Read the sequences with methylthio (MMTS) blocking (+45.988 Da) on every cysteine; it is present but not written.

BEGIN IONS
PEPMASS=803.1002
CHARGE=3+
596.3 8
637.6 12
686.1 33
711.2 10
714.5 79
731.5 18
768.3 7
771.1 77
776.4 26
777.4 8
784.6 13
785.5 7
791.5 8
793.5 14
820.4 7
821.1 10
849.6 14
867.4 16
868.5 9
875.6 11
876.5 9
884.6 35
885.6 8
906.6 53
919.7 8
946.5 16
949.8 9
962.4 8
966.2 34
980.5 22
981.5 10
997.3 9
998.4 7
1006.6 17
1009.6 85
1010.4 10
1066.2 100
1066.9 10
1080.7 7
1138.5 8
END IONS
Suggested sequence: LYISYQVIGPNNVAVPTHFFK (99%)
Elemental formula: C116H171N27O29; Theoretical neutral mass: 2406.2736 Da; Matched intensity: 79%; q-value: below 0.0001; Species: Bemisia tabaci; Precursor neutral mass: 2406.279 Da; Residues the ladder does not order: L1-Y2, N11-V13, A14-V15, P16-K21
Peak identities: y19++ = 1066.2; y18++ = 1009.6; y13++ = 714.5; y14++ = 771.1; b17-H2O++ = 906.6; y16++ = 884.6; y17++ = 966.2; y12++ = 686.1; y6+ = 776.4; b8+ = 980.5; b13++ = 731.5; y8+ = 946.5; b7+ = 867.4; y11++ = 637.6; y16-H2O++ or y7+ = 875.6; y19+++ = 711.2; b8+ isotope = 981.5; b7+ isotope = 868.5; y20-H2O++ = 1138.5; y6+ isotope = 777.4; b6+ = 768.3; y15++ = 820.4

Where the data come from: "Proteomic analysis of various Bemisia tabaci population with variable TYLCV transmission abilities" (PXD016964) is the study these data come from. The sample was taken from Bemisia tabaci. Sample details: material: whole adult insects; medium: cotton seedlings. The proteins underwent trypsin digestion. MS instrument: LTQ Orbitrap Velos. Fragments were measured at unit resolution, so match them within 0.5 m/z.